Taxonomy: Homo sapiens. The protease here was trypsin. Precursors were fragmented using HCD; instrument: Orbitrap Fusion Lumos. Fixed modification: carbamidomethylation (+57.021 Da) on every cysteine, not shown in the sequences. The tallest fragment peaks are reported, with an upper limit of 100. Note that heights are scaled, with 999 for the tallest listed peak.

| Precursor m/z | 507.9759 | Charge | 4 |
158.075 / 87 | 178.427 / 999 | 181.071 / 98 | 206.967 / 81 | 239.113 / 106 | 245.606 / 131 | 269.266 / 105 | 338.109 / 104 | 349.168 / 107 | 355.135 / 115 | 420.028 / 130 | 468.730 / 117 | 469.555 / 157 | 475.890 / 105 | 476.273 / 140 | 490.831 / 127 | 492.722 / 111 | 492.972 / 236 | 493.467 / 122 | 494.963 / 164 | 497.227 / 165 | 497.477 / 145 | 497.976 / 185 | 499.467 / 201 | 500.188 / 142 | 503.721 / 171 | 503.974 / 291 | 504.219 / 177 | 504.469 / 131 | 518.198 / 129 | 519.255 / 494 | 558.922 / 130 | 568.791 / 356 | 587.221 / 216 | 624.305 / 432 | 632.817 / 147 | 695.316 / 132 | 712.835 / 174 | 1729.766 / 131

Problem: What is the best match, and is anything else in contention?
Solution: [Carbamyl]-HSSYSCQVTHEGHTVEK
Probability: 0.90
Lower-ranked matches: nothing close

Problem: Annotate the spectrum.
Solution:
| m/z | ion |
|---|---|
| 181.071 | b1 |
| 355.135 | b3 |
| 468.730 | y8^2 |
| 476.273 | y4 |
| 500.188 | b4-H2O |
| 503.721 | prec-NH3^4 |
| 503.974 | prec-NH3^4 13C |
| 504.219 | prec-NH3^4 13C2 |
| 504.469 | prec-NH3^4 13C3 |
| 518.198 | b4 |
| 519.255 | y9^2 |
| 558.922 | y14^3 |
| 568.791 | y10^2 |
| 587.221 | b5-H2O |
| 624.305 | y11-NH3^2 |
| 632.817 | y11^2 |
| 712.835 | y12^2 |

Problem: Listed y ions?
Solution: y4, y8, y9, y10, y11, y12 and y14.

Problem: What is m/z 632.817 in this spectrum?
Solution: m/z 632.817 is identified as y11^2, representing the last 11 residues (QVTHEGHTVEK), charge 2+.

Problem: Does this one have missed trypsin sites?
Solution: Missed sites: 0.